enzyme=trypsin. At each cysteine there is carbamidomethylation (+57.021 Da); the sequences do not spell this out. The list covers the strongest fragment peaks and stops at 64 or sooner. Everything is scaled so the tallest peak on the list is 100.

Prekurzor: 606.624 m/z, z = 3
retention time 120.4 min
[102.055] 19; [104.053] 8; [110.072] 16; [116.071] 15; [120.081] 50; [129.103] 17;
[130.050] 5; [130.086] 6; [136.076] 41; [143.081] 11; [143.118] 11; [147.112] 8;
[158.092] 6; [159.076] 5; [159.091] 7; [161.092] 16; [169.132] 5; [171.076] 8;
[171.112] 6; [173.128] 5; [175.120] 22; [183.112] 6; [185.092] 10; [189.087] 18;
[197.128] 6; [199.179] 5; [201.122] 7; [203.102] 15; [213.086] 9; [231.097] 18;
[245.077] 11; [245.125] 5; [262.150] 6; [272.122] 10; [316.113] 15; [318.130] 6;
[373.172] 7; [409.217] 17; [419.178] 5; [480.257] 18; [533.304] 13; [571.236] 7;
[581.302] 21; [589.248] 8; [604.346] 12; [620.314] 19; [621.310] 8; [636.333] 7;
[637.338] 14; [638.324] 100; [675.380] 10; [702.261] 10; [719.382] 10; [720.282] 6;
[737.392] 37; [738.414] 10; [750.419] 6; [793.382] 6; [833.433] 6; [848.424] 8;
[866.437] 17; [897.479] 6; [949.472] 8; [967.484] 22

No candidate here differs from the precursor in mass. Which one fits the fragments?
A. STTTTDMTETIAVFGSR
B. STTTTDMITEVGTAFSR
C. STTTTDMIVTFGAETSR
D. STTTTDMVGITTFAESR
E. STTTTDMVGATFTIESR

Answer: B (STTTTDMITEVGTAFSR).

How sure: near certain, 99%
Assignments: 638.324 = y_6; 120.081 = imm. F; 737.392 = y_7; 967.484 = y_9; 175.120 = y_1; 581.302 = y_5; 620.314 = y_6-H2O; 102.055 = imm. E; 480.257 = y_4; 189.087 = b_2; 231.097 = TE internal; 409.217 = y_3; 866.437 = y_8; 161.092 = a_2; 203.102 = TT internal; 272.122 = b_3-H2O; 719.382 = y_7-H2O; 185.092 = TT-H2O internal; 213.086 = TE-H2O internal; 104.053 = imm. M; 589.248 = b_6-H2O; 848.424 = y_8-H2O; 171.076 = b_2-H2O; 949.472 = y_9-H2O; 373.172 = b_4-H2O; 158.092 = y_1-NH3; 318.130 = TTD internal; 720.282 = b_7-H2O; 262.150 = y_2; 159.076 = GT internal; 245.125 = y_2-NH3; 419.178 = TTTD internal